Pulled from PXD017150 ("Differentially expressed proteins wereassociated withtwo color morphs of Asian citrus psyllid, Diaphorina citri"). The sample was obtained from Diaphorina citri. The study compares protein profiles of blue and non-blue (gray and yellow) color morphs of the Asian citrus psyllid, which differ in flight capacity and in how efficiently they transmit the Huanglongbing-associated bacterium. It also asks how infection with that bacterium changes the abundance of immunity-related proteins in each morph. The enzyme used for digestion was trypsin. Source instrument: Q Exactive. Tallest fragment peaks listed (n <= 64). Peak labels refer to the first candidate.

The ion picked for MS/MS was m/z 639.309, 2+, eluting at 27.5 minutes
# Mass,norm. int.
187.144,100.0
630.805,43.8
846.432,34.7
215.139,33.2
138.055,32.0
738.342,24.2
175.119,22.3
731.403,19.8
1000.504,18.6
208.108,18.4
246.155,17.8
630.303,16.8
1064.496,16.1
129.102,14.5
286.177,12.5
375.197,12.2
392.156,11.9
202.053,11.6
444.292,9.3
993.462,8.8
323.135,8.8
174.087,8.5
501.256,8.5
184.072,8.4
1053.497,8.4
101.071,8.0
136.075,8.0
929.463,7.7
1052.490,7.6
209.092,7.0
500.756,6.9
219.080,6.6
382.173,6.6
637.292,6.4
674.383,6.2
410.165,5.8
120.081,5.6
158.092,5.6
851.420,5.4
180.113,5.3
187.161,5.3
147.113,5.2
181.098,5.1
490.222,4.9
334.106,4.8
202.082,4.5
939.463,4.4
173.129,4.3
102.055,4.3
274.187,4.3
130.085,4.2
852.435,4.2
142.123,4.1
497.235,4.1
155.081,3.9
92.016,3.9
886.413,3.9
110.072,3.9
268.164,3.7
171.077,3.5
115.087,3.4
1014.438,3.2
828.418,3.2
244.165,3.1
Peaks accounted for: 101.07 (a_1), 102.06 (immonium E), 120.08 (immonium F), 158.09 (y_1-NH3), 175.12 (y_1), 208.11 (b_2-H2O), 209.09 (b_2-NH3), 246.16 (y_2), 323.14 (b_3-NH3), 375.20 (y_3), 410.17 (b_4-NH3), 490.22 (y_4), 630.30 (p-H2O^2), 630.81 (p-NH3^2), 637.29 (y_5), 738.34 (y_6), 851.42 (y_7), 1014.44 (b_9-H2O), 1052.49 (y_9), 1053.50 (y_9+i)
Best hit: QPNSITFDEAR
Match confidence: 0.99
Modified residues: none | Chemical formula: C54H84N16O20 | Share of listed intensity explained: 33% | Cleavages seen: 8 of 10 | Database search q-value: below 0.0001 | Source protein: Phosphatidylethanolamine-binding protein 1-like (LOC103523383, A0A1S3DRF6) | Organism: Diaphorina citri | Measured neutral mass: 1276.603 Da | Order taken from the database: Q1-P2, N3-S4